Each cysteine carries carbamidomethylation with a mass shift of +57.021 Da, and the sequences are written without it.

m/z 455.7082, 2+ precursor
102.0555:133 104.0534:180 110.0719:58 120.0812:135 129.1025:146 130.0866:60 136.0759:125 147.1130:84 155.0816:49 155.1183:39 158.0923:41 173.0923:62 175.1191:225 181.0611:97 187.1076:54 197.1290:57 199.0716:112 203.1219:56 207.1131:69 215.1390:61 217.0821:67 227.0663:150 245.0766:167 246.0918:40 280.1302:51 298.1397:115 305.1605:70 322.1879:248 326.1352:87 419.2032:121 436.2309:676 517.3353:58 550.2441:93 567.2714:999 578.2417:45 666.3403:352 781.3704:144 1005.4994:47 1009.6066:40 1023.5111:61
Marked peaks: 102.0555 is a1 | 104.0534 is M immonium | 120.0812 is F immonium | 158.0923 is y1-NH3 | 175.1191 is y1 | 217.0821 is a2 | 227.0663 is b2-H2O | 245.0766 is b2 | 246.0918 is internal MN | 305.1605 is y2-NH3 | 322.1879 is y2 | 326.1352 is b3-H2O | 419.2032 is y3-NH3 | 436.2309 is y3 | 550.2441 is y4-NH3 | 567.2714 is y4 | 666.3403 is y5 | 781.3704 is y6
Match: EDVMNFR
Certainty: confident
Modified residues: none
Elemental formula: C38H59N11O13S
Precursor mass error: +0.4 ppm
Share of listed intensity explained: 72%
Bond coverage: 6 of 6
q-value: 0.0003
Species: Trypanosoma brucei
Precursor neutral mass: 909.402 Da
Stretches of unproven order: none

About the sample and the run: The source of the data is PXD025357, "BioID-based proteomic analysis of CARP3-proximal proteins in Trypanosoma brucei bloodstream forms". Sample organism: Trypanosoma brucei. Recorded for this sample: material: cells; time: bloodstream form. Proteins were proteolysed with trypsin. Instrument of acquisition: Q Exactive. Peaks come from MaxQuant's processed lists, in which most multiply charged fragments are given as 1+.